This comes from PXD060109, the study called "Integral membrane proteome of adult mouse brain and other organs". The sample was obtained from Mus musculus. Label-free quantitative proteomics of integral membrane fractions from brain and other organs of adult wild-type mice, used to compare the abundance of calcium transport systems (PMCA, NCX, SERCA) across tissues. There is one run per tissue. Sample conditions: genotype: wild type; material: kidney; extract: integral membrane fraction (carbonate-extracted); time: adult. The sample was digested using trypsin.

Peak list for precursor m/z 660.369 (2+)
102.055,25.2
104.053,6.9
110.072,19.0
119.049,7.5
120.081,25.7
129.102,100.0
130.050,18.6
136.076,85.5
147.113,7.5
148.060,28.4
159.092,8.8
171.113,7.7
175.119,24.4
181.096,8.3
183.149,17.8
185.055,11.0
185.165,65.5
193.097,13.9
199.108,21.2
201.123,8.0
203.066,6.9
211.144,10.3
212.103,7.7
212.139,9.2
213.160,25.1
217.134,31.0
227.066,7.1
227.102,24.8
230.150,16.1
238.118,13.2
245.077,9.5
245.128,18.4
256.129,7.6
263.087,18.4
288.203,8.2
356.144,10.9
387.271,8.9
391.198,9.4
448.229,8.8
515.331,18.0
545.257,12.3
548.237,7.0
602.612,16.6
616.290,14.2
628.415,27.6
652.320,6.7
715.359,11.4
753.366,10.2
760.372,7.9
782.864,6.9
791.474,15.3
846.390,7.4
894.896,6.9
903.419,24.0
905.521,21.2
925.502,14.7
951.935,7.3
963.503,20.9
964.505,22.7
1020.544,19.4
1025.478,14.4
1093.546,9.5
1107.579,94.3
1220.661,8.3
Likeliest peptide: VLSDNYLQVLR
Posterior probability: 99%
Modified residues: none; Molecular formula: C59H98N16O18; Calculated monoisotopic mass: 1318.7245 Da; Bonds covered: 10 of 10; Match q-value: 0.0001; Protein: Kelch domain-containing protein 7A (Klhdc7a, A2APT9); Position in protein: 453-463; Taxon: Mus musculus; Observed mass: 1318.723 Da; Stretches of unproven order: none
Annotation: 1107.58 = y9, 136.08 = Y immonium, 185.17 = a2, 628.42 = y5, 213.16 = b2, 175.12 = y1, 905.52 = y7, 1020.54 = y8, 515.33 = y4, 791.47 = y6, 391.20 = int NYL, 387.27 = y3, 1220.66 = y10, 288.20 = y2